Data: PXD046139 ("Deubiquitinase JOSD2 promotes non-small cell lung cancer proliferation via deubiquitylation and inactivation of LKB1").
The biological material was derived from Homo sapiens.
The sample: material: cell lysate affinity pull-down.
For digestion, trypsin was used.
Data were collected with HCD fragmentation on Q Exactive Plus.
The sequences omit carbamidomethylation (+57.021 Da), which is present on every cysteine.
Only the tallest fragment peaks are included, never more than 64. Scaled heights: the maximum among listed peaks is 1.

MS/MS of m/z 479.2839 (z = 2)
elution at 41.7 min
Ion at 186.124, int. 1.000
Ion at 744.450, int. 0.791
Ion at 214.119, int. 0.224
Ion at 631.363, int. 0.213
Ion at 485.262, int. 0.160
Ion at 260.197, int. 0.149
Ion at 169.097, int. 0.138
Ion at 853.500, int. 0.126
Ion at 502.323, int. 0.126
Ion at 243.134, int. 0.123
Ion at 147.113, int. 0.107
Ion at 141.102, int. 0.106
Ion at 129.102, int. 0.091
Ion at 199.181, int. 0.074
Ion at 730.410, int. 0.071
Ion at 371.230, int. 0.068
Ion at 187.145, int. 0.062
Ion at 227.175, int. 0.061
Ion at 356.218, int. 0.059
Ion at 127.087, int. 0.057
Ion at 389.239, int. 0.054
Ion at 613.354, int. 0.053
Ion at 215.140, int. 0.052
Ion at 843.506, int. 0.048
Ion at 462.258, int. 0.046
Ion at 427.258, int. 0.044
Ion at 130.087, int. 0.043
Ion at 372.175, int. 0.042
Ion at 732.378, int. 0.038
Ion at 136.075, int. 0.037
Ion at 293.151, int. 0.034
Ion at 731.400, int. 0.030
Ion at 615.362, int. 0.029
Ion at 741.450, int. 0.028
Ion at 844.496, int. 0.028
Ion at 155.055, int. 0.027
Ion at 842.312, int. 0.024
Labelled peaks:
- y1, 147.113
- y2, 260.197
- y3, 389.239
- y4, 502.323
- y5, 631.363
- y6, 744.450
- b2, 214.119
- y1-H2O, 129.102
- y1-NH3, 130.087
- y3-H2O, 371.230
- y5-H2O, 613.354
- a2, 186.124
- int. LE-CO, 215.140
- int. LE, 243.134
- int. LEL, 356.218
- int. ELE, 372.175
- int. LELE, 485.262
Leading candidate: NVLELEIK
Probability: 0.99
Mods: none
Chemical formula: C43H76N10O14
Calculated mass: 956.5542 Da
Error: -1.0 ppm
Intensity explained: 75%
Bonds covered: 6 of 7
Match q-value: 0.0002
Organism: Homo sapiens
Observed mass: 956.553 Da
Residues the ladder does not order: N1-V2